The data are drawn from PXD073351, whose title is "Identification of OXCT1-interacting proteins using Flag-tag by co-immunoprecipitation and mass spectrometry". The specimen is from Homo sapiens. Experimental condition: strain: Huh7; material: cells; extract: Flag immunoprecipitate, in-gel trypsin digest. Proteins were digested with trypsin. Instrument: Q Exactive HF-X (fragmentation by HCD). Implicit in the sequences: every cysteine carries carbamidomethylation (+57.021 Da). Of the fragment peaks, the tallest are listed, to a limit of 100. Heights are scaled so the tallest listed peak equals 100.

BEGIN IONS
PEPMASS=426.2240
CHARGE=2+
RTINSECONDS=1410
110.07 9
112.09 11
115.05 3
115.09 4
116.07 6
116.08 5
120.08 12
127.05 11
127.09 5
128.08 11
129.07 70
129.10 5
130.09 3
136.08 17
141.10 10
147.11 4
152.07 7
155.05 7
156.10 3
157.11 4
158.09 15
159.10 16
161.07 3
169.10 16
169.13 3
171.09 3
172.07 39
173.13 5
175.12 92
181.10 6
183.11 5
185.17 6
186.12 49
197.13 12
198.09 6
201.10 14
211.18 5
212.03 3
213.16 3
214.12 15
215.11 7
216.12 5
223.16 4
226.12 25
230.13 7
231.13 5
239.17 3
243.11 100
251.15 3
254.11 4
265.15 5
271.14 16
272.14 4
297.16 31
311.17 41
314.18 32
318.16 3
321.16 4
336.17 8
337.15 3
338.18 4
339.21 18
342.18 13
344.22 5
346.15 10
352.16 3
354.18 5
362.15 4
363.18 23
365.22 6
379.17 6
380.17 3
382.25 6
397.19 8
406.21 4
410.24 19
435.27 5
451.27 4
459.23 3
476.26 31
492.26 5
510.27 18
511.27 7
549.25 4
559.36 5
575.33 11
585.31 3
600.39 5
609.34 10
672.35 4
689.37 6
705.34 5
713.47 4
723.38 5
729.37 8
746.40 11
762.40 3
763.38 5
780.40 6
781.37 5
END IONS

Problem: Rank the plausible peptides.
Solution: QNVTSFR
How sure: 0.85

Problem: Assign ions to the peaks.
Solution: y1 (175.12), y4 (510.27), y5 (609.34), y6 (723.38), b2 (243.11), b3 (342.18), y1-H2O (157.11), y1-NH3 (158.09), y4-H2O (492.26), a2 (215.11), a3 (314.18), immonium R-NH3 (112.09), immonium F (120.08)